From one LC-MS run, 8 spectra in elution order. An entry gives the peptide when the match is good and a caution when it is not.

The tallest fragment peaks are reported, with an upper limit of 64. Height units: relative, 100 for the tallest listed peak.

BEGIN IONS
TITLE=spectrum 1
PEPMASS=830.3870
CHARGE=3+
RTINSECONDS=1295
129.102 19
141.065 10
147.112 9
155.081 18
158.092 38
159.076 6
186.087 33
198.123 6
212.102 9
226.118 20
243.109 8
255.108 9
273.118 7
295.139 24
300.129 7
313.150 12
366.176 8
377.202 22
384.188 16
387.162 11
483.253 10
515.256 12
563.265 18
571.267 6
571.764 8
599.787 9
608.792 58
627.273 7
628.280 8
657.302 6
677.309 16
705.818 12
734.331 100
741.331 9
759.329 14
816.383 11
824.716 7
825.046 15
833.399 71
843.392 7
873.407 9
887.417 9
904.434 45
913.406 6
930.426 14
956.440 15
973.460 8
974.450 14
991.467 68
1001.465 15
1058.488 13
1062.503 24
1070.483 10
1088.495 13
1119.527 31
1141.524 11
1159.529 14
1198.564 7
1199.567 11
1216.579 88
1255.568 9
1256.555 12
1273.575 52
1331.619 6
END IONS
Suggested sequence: NAGGSKPSSGSAGTNPGASAVGNGETEK [99%]
Modified residues: none
Formula: C98H161N33O43
Mass error: -1.4 ppm
Share of listed intensity explained: 91%
Stretches of unproven order: N1-A2, P7-G10, G24-E25, T26-E27
Peak annotations:
* 147.112 = y_1
* 377.202 = y_3
* 563.265 = y_5
* 677.309 = y_6
* 734.331 = y_7
* 833.399 = y_8
* 904.434 = y_9
* 991.467 = y_10
* 1062.503 = y_11
* 1119.527 = y_12
* 1216.579 = y_13
* 608.792 = y_13(2+)
* 186.087 = b_2
* 243.109 = b_3
* 300.129 = b_4
* 387.162 = b_5
* 515.256 = b_6
* 843.392 = b_10
* 930.426 = b_11
* 1001.465 = b_12
* 1058.488 = b_13
* 1159.529 = b_14
* 1273.575 = b_15
* 129.102 = y_1-H2O
* 887.417 = y_9-NH3
* 973.460 = y_10-H2O
* 974.450 = y_10-NH3
* 1198.564 = y_13-H2O
* 599.787 = y_13-H2O(2+)
* 657.302 = y_14-NH3(2+)
* 913.406 = b_11-NH3
* 1141.524 = b_14-H2O
* 571.267 = b_14-H2O(2+)
* 1255.568 = b_15-H2O
* 1256.555 = b_15-NH3
* 628.280 = b_15-H2O(2+)
* 705.818 = b_17-NH3(2+)
* 741.331 = b_18-NH3(2+)
* 158.092 = a_2
* 824.716 = precursor-NH3(3+)
* 141.065 = int SA-H2O
* 155.081 = int PG
* 159.076 = int SA
* 212.102 = int NP
* 226.118 = int PGA
* 255.108 = int GTN-H2O
* 273.118 = int GTN
* 295.139 = int TNP-H2O
* 313.150 = int TNP
* 384.188 = int PGASA
* 483.253 = int PGASAV
* 571.764 = b_14-H2O(2+) 13C
* 825.046 = precursor-NH3(3+) 13C

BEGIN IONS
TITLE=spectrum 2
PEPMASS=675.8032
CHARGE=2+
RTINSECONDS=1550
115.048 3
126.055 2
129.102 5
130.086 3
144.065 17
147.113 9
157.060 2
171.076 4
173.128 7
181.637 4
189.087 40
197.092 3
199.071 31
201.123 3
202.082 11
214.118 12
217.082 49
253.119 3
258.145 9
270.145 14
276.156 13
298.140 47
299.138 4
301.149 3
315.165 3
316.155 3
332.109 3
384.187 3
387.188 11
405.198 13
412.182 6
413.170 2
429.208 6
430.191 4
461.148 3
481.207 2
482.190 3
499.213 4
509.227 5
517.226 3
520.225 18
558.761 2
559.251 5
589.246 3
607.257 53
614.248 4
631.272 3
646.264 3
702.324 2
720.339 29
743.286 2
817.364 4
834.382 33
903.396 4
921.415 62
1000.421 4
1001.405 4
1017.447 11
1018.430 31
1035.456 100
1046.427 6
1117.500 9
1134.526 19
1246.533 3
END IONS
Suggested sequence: DTVNSNLSDEEK [99%]
Modified residues: none
Formula: C53H87N15O26
Mass error: -2.1 ppm
Share of listed intensity explained: 88%
Stretches of unproven order: D1-T2
Peak annotations:
* 147.113 = y_1
* 276.156 = y_2
* 405.198 = y_3
* 520.225 = y_4
* 607.257 = y_5
* 720.339 = y_6
* 834.382 = y_7
* 921.415 = y_8
* 1035.456 = y_9
* 1134.526 = y_10
* 217.082 = b_2
* 430.191 = b_4
* 517.226 = b_5
* 631.272 = b_6
* 129.102 = y_1-H2O
* 130.086 = y_1-NH3
* 258.145 = y_2-H2O
* 387.188 = y_3-H2O
* 589.246 = y_5-H2O
* 702.324 = y_6-H2O
* 817.364 = y_7-NH3
* 903.396 = y_8-H2O
* 1017.447 = y_9-H2O
* 1018.430 = y_9-NH3
* 509.227 = y_9-H2O(2+)
* 1117.500 = y_10-NH3
* 558.761 = y_10-H2O(2+)
* 559.251 = y_10-NH3(2+)
* 199.071 = b_2-H2O
* 298.140 = b_3-H2O
* 412.182 = b_4-H2O
* 413.170 = b_4-NH3
* 499.213 = b_5-H2O
* 614.248 = b_6-NH3
* 189.087 = a_2
* 173.128 = int TV-CO
* 201.123 = int TV
* 202.082 = int NS
* 214.118 = int VN
* 301.149 = int VNS
* 315.165 = int TVN
* 332.109 = int SDE
* 429.208 = int NSNL
* 461.148 = int SDEE

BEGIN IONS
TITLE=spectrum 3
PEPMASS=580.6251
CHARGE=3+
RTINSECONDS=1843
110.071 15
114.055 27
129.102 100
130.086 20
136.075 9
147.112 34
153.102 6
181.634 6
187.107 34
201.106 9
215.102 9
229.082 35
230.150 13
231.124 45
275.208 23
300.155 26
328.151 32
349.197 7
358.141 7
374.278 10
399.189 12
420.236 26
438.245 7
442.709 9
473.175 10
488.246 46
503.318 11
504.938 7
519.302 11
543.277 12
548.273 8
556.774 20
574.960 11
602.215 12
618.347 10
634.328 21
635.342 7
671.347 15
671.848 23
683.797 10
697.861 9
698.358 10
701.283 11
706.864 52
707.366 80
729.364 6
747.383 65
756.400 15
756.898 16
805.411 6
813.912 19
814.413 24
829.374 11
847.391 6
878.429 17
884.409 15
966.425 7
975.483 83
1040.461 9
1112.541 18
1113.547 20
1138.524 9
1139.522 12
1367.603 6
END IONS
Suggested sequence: (ac)-ADVATKHPMEDEVKK [99%]
Modified residues: acetylation on the N-terminus
Formula: C74H122N20O26S
Mass error: -1.4 ppm
Share of listed intensity explained: 77%
Stretches of unproven order: T5-K6
Peak annotations:
* 147.112 = y_1
* 275.208 = y_2
* 374.278 = y_3
* 503.318 = y_4
* 618.347 = y_5
* 747.383 = y_6
* 878.429 = y_7
* 975.483 = y_8
* 488.246 = y_8(2+)
* 1112.541 = y_9
* 556.774 = y_9(2+)
* 671.347 = y_11(2+)
* 706.864 = y_12(2+)
* 756.400 = y_13(2+)
* 813.912 = y_14(2+)
* 114.055 = b_1
* 229.082 = b_2
* 328.151 = b_3
* 399.189 = b_4
* 683.797 = b_12(2+)
* 129.102 = y_1-H2O
* 130.086 = y_1-NH3
* 697.861 = y_12-H2O(2+)
* 698.358 = y_12-NH3(2+)
* 300.155 = a_3
* 187.107 = int DV-CO
* 215.102 = int DV
* 230.150 = int TK
* 358.141 = int PME
* 438.245 = int ATKH
* 602.215 = int PMEDE
* 701.283 = int PMEDEV
* 110.071 = imm(H)
* 671.848 = y_11(2+) 13C
* 707.366 = y_12(2+) 13C
* 756.898 = y_13(2+) 13C
* 814.413 = y_14(2+) 13C
* 1113.547 = y_9 13C

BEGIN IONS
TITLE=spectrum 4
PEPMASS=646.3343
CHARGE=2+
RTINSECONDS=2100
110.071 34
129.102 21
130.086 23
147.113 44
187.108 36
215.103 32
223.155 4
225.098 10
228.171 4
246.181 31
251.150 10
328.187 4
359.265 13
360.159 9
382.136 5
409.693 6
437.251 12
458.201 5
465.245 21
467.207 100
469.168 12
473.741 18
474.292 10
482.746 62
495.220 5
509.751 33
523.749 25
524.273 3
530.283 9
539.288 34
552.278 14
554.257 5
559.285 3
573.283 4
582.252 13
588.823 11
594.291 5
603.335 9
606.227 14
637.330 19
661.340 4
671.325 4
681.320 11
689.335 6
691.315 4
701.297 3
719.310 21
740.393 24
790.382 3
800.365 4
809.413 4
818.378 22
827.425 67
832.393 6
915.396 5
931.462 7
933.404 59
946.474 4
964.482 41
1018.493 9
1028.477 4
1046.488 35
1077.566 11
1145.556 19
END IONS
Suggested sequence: DVLHSHEDIVK [99%]
Modified residues: none
Formula: C56H90N16O19
Mass error: -2.1 ppm
Share of listed intensity explained: 88%
Stretches of unproven order: none
Peak annotations:
* 147.113 = y_1
* 246.181 = y_2
* 359.265 = y_3
* 474.292 = y_4
* 603.335 = y_5
* 740.393 = y_6
* 827.425 = y_7
* 964.482 = y_8
* 482.746 = y_8(2+)
* 1077.566 = y_9
* 539.288 = y_9(2+)
* 588.823 = y_10(2+)
* 215.103 = b_2
* 328.187 = b_3
* 465.245 = b_4
* 552.278 = b_5
* 689.335 = b_6
* 818.378 = b_7
* 409.693 = b_7(2+)
* 933.404 = b_8
* 467.207 = b_8(2+)
* 1046.488 = b_9
* 523.749 = b_9(2+)
* 1145.556 = b_10
* 573.283 = b_10(2+)
* 129.102 = y_1-H2O
* 130.086 = y_1-NH3
* 228.171 = y_2-H2O
* 809.413 = y_7-H2O
* 946.474 = y_8-H2O
* 473.741 = y_8-H2O(2+)
* 530.283 = y_9-H2O(2+)
* 671.325 = b_6-H2O
* 800.365 = b_7-H2O
* 915.396 = b_8-H2O
* 458.201 = b_8-H2O(2+)
* 1028.477 = b_9-H2O
* 187.108 = a_2
* 437.251 = a_4
* 661.340 = a_6
* 790.382 = a_7
* 1018.493 = a_9
* 637.330 = precursor-H2O(2+)
* 223.155 = int LH-CO
* 225.098 = int HS
* 251.150 = int LH
* 382.136 = int HED
* 469.168 = int SHED
* 495.220 = int HEDI
* 110.071 = imm(H)

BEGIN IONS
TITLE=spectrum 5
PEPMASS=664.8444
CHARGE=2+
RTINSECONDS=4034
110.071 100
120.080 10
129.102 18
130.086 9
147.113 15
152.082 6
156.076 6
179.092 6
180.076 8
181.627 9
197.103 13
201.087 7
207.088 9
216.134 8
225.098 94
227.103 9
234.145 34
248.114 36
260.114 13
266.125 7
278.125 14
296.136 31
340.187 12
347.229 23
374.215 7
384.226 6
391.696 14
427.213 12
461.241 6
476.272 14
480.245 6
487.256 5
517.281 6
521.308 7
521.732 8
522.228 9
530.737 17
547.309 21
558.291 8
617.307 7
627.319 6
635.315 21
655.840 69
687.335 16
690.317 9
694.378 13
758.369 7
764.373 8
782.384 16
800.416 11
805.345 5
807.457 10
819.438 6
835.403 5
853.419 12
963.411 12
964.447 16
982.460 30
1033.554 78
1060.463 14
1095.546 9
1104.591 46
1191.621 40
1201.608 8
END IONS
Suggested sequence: HSAPELFAELSK [99%]
Modified residues: none
Formula: C60H93N15O19
Mass error: -2.2 ppm
Share of listed intensity explained: 80%
Stretches of unproven order: P4-E5
Peak annotations:
* 147.113 = y_1
* 234.145 = y_2
* 347.229 = y_3
* 476.272 = y_4
* 547.309 = y_5
* 694.378 = y_6
* 807.457 = y_7
* 1033.554 = y_9
* 517.281 = y_9(2+)
* 1104.591 = y_10
* 1191.621 = y_11
* 225.098 = b_2
* 296.136 = b_3
* 522.228 = b_5
* 635.315 = b_6
* 782.384 = b_7
* 391.696 = b_7(2+)
* 853.419 = b_8
* 427.213 = b_8(2+)
* 982.460 = b_9
* 1095.546 = b_10
* 129.102 = y_1-H2O
* 130.086 = y_1-NH3
* 216.134 = y_2-H2O
* 207.088 = b_2-H2O
* 278.125 = b_3-H2O
* 617.307 = b_6-H2O
* 764.373 = b_7-H2O
* 835.403 = b_8-H2O
* 964.447 = b_9-H2O
* 197.103 = a_2
* 655.840 = precursor-H2O(2+)
* 201.087 = int AE
* 227.103 = int PE
* 340.187 = int PEL
* 461.241 = int ELFA
* 487.256 = int PELF
* 558.291 = int PELFA
* 687.335 = int PELFAE
* 110.071 = imm(H)
* 120.080 = imm(F)
Looks chimeric with: VGGPPLPSGGLPGTDNSDQAR [z=3] - y_3 374.215, b_6 521.308, y_6 690.317, y_7 805.345, b_10 819.438, y_9 963.411, y_10 1060.463

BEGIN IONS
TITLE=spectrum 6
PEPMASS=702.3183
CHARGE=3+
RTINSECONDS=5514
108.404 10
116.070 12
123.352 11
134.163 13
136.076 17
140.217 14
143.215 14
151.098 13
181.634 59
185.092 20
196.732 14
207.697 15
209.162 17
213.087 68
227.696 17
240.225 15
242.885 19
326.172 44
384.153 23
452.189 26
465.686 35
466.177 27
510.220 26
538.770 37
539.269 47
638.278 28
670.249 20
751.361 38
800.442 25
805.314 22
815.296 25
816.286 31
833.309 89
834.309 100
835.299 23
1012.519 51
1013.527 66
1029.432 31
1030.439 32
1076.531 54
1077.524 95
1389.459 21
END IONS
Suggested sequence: ENSHSDYPVPDLLQMM(ox)GR [45%]; or ENSHSDYPVPDLLQM(ox)MGR [45%]
The peaks do not settle the modification site.
Peak annotations (best match):
* 510.220 = y_4
* 638.278 = y_5
* 751.361 = y_6
* 1076.531 = y_9
* 538.770 = y_9(2+)
* 670.249 = b_6
* 833.309 = b_7
* 465.686 = b_8(2+)
* 1029.432 = b_9
* 815.296 = b_7-H2O
* 816.286 = b_7-NH3
* 805.314 = a_7
* 326.172 = int PDL
* 136.076 = imm(Y)
* 539.269 = y_9(2+) 13C
* 1030.439 = b_9 13C

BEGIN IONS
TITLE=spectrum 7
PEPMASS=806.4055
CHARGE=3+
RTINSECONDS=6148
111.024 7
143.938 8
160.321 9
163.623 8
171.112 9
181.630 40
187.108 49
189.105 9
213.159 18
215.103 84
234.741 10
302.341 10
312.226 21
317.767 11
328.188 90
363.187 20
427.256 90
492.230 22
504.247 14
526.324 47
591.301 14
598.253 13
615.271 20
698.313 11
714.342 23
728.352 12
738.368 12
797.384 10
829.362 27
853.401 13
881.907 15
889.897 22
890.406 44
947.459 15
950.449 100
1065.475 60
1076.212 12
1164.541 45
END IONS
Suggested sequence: DVLVVIPTSSNQVDPDFVESEK [99%]
Modified residues: none
Formula: C106H169N25O39
Mass error: -2.6 ppm
Share of listed intensity explained: 67%
Stretches of unproven order: D1-V2, I6-Q12, S20-K22
Peak annotations:
* 363.187 = y_3
* 492.230 = y_4
* 591.301 = y_5
* 738.368 = y_6
* 853.401 = y_7
* 950.449 = y_8
* 1065.475 = y_9
* 1164.541 = y_10
* 215.103 = b_2
* 328.188 = b_3
* 427.256 = b_4
* 526.324 = b_5
* 187.108 = a_2
* 213.159 = int VL
* 312.226 = int VLV
* 615.271 = int PTSSNQ

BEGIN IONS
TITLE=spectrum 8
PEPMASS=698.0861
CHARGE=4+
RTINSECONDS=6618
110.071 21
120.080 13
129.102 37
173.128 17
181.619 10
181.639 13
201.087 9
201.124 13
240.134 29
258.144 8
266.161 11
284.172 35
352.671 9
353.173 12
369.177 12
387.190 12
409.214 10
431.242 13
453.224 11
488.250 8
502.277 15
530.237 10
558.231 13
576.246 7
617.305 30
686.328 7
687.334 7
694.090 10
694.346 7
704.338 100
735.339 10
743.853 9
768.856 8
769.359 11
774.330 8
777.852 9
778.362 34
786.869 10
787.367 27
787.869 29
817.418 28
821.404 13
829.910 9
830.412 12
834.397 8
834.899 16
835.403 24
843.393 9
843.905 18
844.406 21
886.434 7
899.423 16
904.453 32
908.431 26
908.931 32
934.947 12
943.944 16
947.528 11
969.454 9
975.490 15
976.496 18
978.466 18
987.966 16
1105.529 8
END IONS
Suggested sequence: EKEFEELQSHVESLEASLSDAFHK [99%]
Modified residues: none
Formula: C122H185N31O44
Mass error: -1.4 ppm
Share of listed intensity explained: 57%
Stretches of unproven order: E1-K2, F4-S9, H10-S13, L14-E15, H23-K24
Peak annotations:
* 284.172 = y_2
* 431.242 = y_3
* 502.277 = y_4
* 617.305 = y_5
* 704.338 = y_6
* 352.671 = y_6(2+)
* 817.418 = y_7
* 409.214 = y_7(2+)
* 904.453 = y_8
* 975.490 = y_9
* 488.250 = y_9(2+)
* 835.403 = y_15(2+)
* 258.144 = b_2
* 387.190 = b_3
* 786.869 = b_13(2+)
* 129.102 = y_1-H2O
* 266.161 = y_2-H2O
* 686.328 = y_6-H2O
* 886.434 = y_8-H2O
* 240.134 = b_2-H2O
* 369.177 = b_3-H2O
* 774.330 = b_6-H2O
* 777.852 = b_13-H2O(2+)
* 834.397 = b_14-H2O(2+)
* 834.899 = b_14-NH3(2+)
* 899.423 = b_15-NH3(2+)
* 173.128 = int SL-CO
* 201.087 = int EA
* 201.124 = int SL
* 110.071 = imm(H)
* 120.080 = imm(F)
* 976.496 = y_9 13C

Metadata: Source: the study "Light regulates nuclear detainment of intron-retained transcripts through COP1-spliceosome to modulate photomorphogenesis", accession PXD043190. Species of origin: Arabidopsis thaliana. Digestion was done with trypsin. Fragmentation by HCD; spectra measured on Orbitrap Fusion.